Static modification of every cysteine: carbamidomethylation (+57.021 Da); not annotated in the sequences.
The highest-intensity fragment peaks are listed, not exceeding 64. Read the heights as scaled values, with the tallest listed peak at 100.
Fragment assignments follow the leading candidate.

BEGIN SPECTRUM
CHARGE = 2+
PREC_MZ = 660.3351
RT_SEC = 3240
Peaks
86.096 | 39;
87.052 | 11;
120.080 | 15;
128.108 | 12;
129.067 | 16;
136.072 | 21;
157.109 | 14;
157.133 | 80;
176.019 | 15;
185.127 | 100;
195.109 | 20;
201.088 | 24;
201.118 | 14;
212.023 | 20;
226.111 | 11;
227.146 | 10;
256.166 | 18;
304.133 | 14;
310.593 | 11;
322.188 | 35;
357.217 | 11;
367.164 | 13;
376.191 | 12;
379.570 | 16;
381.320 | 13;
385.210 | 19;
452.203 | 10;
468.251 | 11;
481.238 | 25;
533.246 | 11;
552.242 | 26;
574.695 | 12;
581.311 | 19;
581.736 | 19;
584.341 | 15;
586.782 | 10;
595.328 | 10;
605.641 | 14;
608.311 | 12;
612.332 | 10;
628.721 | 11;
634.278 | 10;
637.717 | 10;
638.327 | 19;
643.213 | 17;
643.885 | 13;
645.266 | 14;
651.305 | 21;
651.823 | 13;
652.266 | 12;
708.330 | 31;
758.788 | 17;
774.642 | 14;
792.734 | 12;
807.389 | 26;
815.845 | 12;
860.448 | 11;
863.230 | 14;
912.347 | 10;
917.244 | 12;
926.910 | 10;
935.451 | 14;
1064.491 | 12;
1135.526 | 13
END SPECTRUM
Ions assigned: imm. L/I = 86.096; imm. F = 120.080; y1-H2O = 157.109; a2 = 157.133; b2 = 185.127; int. AE = 201.088; b3 = 256.166; y2 = 322.188; b4 = 385.210; y4 = 552.242; a6 = 584.341; b6 = 612.332; y5-NH3 = 634.278; y5 = 651.305; p-NH3++ = 651.823; y6 = 708.330; y7 = 807.389; y8 = 935.451; y9 = 1064.491; y10 = 1135.526
Candidate: AIAEQVGVDDFR (prob. 99%)
PTMs: none
Matched intensity: 47%
Bond coverage: 8 of 11
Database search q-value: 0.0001
Protein: P-type Cu(+) transporter (zntA1, I3RAY9)
Location: 735-746
Precursor neutral mass: 1318.656 Da

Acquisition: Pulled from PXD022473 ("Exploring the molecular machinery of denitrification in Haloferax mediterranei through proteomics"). Species of origin: Haloferax mediterranei ATCC 33500. Sample conditions: strain: R-4 (ATCC 33500); material: membrane fraction (detergent micelles); genotype: wild type; treatment: anaerobic with 50 mM nitrate (denitrifying); time: 6 days anaerobic incubation; medium: 20% salt water with 0.5% yeast extract; extract: Triton X-100 solubilised membrane proteins; method: reversed-phase peptide LC, positive ESI QTOF, Auto MS/MS. Digestion enzyme: trypsin. These are CID spectra.